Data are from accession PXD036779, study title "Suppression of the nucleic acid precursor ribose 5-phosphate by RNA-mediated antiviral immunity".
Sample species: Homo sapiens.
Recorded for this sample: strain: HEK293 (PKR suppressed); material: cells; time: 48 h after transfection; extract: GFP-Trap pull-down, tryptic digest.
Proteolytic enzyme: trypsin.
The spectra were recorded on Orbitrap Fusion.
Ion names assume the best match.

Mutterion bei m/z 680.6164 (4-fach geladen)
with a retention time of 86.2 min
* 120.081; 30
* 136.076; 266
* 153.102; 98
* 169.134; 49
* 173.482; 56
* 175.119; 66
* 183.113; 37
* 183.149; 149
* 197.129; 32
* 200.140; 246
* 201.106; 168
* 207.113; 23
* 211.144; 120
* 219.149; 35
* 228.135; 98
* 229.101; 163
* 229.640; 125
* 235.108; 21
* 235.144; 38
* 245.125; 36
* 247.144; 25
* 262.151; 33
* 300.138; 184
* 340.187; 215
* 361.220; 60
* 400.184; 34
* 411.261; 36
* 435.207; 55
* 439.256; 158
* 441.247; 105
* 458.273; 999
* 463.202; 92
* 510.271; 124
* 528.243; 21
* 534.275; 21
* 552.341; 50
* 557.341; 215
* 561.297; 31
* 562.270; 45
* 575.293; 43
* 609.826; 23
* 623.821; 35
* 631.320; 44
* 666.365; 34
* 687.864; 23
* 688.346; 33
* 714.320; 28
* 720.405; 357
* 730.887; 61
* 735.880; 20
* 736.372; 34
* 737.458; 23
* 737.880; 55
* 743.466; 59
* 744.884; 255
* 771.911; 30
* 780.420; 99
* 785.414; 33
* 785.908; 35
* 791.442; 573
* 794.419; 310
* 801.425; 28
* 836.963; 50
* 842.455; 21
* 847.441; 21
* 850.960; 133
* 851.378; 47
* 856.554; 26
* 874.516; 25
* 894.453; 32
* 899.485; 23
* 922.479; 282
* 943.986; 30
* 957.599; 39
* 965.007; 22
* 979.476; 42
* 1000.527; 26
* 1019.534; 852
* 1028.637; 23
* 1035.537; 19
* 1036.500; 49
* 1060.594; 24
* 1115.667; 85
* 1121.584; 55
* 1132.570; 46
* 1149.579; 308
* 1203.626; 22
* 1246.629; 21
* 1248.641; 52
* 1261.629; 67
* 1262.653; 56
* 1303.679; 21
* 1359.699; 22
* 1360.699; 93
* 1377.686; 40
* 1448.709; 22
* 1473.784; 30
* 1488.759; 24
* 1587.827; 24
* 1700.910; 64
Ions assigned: 175.119 = y1+ +R, 262.151 = y2+ +S, 361.220 = y3+ +V, 458.273 = y4+ +P, 229.640 = y4++, 557.341 = y5+ +V, 720.405 = y6+ +Y, 791.442 = y7+ +A, 922.479 = y8+ +M, 1019.534 = y9+ +P, 510.271 = y9++, 228.135 = b2+ +NL, 400.184 = b4+ +GD, 528.243 = b5+ +Q, 714.320 = b6+ +W, 851.378 = b7+ +H, 979.476 = b8+ +K, 1036.500 = b9+ +G, 1149.579 = b10+ +I, 575.293 = b10++, 1246.629 = b11+ +P, 623.821 = b11++, 1488.759 = b13+ +IE, 744.884 = b13++, 1587.827 = b14+ +V, 794.419 = b14++, 1700.910 = b15+ +I, 850.960 = b15++, 899.485 = b16++ +P, 965.007 = b17++ +M, 1000.527 = b18++ +A, 245.125 = y2-NH3+, 441.247 = y4-NH3+, 735.880 = b13-H2O++, 736.372 = b13-NH3++, 785.414 = b14-H2O++, 785.908 = b14-NH3++, 842.455 = b15-NH3++, 200.140 = a2+, 1121.584 = a10+, 169.134 = VP-CO internal, 183.149 = IP-CO internal, 197.129 = VP internal, 201.106 = PM-CO internal, 207.113 = AY-CO internal, 211.144 = IP internal, 229.101 = PM internal, 235.108 = AY internal, 300.138 = PMA internal, 340.187 = PIE internal, 439.256 = PIEV internal, 463.202 = PMAY internal, 552.341 = PIEVI internal, 562.270 = PMAYV internal, 136.076 = imm. Y
Call: NLGDQWHKGIPIEVIPMAYVPVSR (99%)
Modifications: none; Molecular formula: C125H195N33O33S; Theoretical neutral mass: 2718.4316 Da; Intensity explained: 81%; Bond coverage: 20 of 23; Residues the ladder does not order: N1-L2, G3-D4, I12-E13